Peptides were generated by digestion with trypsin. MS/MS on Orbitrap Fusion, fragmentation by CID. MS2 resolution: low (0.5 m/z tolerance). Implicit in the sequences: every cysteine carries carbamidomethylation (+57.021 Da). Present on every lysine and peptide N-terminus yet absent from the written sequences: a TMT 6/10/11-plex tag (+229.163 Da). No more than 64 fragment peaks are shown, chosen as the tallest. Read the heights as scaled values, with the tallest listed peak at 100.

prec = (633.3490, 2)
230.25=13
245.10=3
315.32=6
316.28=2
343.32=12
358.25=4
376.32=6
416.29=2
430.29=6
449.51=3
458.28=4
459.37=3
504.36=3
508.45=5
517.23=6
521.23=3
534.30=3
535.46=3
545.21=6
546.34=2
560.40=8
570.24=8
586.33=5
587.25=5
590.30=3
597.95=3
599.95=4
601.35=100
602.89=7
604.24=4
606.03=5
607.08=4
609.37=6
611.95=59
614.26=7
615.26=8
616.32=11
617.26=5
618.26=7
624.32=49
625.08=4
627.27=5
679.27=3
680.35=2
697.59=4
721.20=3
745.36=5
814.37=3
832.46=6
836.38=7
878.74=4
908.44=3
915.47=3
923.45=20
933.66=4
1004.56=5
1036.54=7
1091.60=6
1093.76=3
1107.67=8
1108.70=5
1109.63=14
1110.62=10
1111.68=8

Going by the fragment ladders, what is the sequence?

With m/z 633.3490 and charge 2+, the precursor has a neutral mass of 1264.683 Da.

y series (read from the C-terminus; start 19.018, water plus a proton):
y 521.23: +502.21 = unidentified residues
y 836.38: +315.15 = a gap that may be E + W (this step gives no order)
y 923.45: +87.07 = S
Intact peptide (MH+) less the final y ion: 342.24 = L/I with the terminal +229.16

b ladder (N-terminus first), start = proton (1.007):
b1 343.32: +342.31 = L/I with the terminal +229.16
b2 430.29: +86.97 = S
b3 517.23: +86.94 = S
b5 745.36: +228.13 = a gap that may be D + L/I, or E + V, or M + P, or N + N (this step gives no order)
b6 832.46: +87.10 = S
b7 933.66: +101.20 = T
b8 1004.56: +70.90 = A
b9 1091.60: +87.04 = S
What remains between the final b ion and the whole peptide (MH+, less water)? 156.08 = R

Combined: LSS{228.13}STASR. These steps give only the mass of each gap. Read L as L or I.

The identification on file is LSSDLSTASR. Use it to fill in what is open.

228.13: DL, 228.111 by calculation
Whole peptide: calculated 1264.683 Da, measured 1264.683.

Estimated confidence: confident, 99%
Matched peaks: 245.10 y_2-NH3, 343.32 b_1, 416.29 y_4-H2O, 430.29 b_2, 517.23 b_3, 521.23 y_5, 614.26 b_4-H2O, 615.26 b_4-NH3, 616.32 y_6-H2O, 624.32 prec-H2O++, 745.36 b_5, 814.37 b_6-H2O, 832.46 b_6, 836.38 y_8, 915.47 b_7-H2O, 923.45 y_9, 933.66 b_7, 1004.56 b_8, 1091.60 b_9